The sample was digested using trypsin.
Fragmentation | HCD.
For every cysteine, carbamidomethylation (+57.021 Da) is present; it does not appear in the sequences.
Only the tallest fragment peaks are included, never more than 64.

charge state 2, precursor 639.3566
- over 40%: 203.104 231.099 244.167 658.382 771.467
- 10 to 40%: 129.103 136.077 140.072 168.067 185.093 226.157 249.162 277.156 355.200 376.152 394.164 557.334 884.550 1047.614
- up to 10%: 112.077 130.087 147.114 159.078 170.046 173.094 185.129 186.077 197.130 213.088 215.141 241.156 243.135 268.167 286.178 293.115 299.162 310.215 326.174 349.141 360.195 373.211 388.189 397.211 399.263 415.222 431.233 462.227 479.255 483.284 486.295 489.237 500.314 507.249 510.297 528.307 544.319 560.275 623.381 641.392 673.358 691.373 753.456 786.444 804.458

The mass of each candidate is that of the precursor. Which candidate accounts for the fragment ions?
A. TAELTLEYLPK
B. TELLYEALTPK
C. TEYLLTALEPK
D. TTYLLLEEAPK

Answer C: TEYLLTALEPK.

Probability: 99%
Fragment annotation: 231.099 is b2 | 244.167 is y2 | 203.104 is a2 | 771.467 is y7 | 658.382 is y6 | 394.164 is b3 | 136.077 is Imm-Y | 355.200 is y3-H2O | 249.162 is int(YL-CO) | 1047.614 is y9 | 226.157 is y2-H2O | 884.550 is y8 | 557.334 is y5 | 277.156 is int(YL) | 129.103 is y1-H2O | 376.152 is b3-H2O | 147.114 is y1 | 486.295 is y4 | 415.222 is int(TALE) | 286.178 is int(LTA) | 268.167 is int(LTA-H2O) | 243.135 is int(LE) | 399.263 is int(LLTA) | 197.130 is int(LT-H2O) | 373.211 is y3 | 753.456 is y7-H2O | 130.087 is y1-NH3 | 489.237 is b4-H2O | 293.115 is int(EY) | 213.088 is b2-H2O | 507.249 is b4 | 215.141 is int(LT) | 185.129 is int(AL) | 173.094 is int(TA) | 479.255 is a4